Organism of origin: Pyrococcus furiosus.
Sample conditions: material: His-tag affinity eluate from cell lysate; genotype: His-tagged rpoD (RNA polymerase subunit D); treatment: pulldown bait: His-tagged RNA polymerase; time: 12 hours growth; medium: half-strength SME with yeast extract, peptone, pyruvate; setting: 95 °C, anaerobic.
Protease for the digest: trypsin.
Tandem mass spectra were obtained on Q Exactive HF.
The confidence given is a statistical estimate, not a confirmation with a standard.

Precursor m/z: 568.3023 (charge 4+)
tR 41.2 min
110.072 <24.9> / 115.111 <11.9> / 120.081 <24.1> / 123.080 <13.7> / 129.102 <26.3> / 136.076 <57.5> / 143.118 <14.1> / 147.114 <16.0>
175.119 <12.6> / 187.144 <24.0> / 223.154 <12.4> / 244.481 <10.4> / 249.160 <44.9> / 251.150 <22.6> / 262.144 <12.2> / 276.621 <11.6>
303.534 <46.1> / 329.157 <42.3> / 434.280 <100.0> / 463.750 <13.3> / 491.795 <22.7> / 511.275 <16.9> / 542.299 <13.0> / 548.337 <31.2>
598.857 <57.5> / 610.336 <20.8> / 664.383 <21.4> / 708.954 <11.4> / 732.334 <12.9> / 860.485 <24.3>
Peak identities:
immonium H: 110.072
y1: 175.119
a2: 223.154
b2: 251.150
y8++: 434.280
y9++: 491.795
b4: 511.275
y10++: 548.337
y11++: 598.857
b5: 610.336
y12++: 664.383
Match: HIM(+15.99)LVADM(+15.99)MTLDGIVRPIGR
How sure: 80%
Not ruled out: HIM(+15.99)LVADMM(+15.99)TLDGIVRPIGR (prob. 5%)
The doubt is over which residue is modified.